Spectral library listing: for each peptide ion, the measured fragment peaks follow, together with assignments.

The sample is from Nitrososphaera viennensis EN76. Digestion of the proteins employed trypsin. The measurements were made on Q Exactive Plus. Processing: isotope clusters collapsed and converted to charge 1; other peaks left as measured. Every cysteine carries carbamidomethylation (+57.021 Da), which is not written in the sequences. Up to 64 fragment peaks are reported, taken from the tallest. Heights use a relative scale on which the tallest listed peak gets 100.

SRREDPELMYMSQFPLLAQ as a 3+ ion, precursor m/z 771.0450
- 173.091(2)
- 183.149(24) (int(PL-CO))
- 184.061(6)
- 185.129(2) (int(LA))
- 201.087(23) (y2-NH3)
- 211.144(22) (int(PL))
- 217.136(1)
- 218.114(72) (y2)
- 260.087(5)
- 290.290(2)
- 322.659(13) (b5^2)
- 324.228(7) (int(PLL))
- 331.197(5) (y3)
- 331.453(2)
- 358.214(1) (int(FPL))
- 395.265(9) (int(PLLA))
- 400.241(8) (b3)
- 402.540(2)
- 492.255(2)
- 516.179(2)
- 541.335(15) (y5)
- 546.312(3)
- 547.296(2)
- 557.768(3) (b9^2)
- 627.286(10) (b5-NH3)
- 639.298(12) (b10^2)
- 644.311(87) (b5)
- 704.815(4) (b11^2)
- 705.323(4) (b11^2 13C)
- 798.364(4)
- 871.906(15)
- 876.900(2) (b14-H2O^2)
- 968.962(2)
- 980.423(2)
- 1069.037(4)
- 1127.490(4)
- 1338.632(2)
- 1623.727(83) (b13)
- 1770.796(91) (b14)
- 1867.860(10) (b15)
- 1952.934(39) (a16)
- 1980.934(100) (b16)
- 2066.022(35) (a17)
- 2094.016(55) (b17)
- 2165.047(22) (b18)
How sure: 0.99

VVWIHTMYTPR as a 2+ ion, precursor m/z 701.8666
- 105.614(5)
- 110.071(71) (imm(H))
- 120.082(6)
- 129.103(62)
- 140.955(5)
- 147.113(35)
- 147.955(5)
- 159.092(100) (imm(W))
- 171.149(7) (a2)
- 175.120(5) (y1)
- 199.144(6) (b2)
- 223.155(8) (int(IH-CO))
- 246.156(5)
- 251.151(29) (int(IH))
- 255.148(8) (y2-NH3)
- 272.175(13) (y2)
- 303.610(5)
- 372.691(5)
- 385.223(30) (b3)
- 398.219(49)
- 404.014(6)
- 415.745(6)
- 516.626(6)
- 539.787(6)
- 600.619(5)
- 673.869(6)
- 768.371(48) (y6)
- 828.431(7)
- 892.421(20)
- 905.439(67) (y7)
- 1019.521(7)
- 1165.566(6)
- 1204.584(11) (y9)
How sure: 0.98